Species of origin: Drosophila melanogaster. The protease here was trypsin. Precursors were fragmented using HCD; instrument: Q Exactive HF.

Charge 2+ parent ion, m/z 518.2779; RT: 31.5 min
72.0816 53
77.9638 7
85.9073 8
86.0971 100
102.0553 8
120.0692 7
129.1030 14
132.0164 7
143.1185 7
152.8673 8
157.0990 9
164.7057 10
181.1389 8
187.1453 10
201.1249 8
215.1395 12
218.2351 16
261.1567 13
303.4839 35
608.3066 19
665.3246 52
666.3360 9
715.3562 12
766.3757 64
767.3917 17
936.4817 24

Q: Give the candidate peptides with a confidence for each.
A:
1) VGITGPSYNK, probability 99%

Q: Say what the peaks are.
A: Imm-L/I (86.0971); y7 (766.3757); Imm-V (72.0816); y6 (665.3246); y9 (936.4817); y5 (608.3066); a2 (129.1030); y2 (261.1567); internal IT (215.1395); internal IT-CO (187.1453); b2 (157.0990)

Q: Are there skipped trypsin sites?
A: Zero missed sites.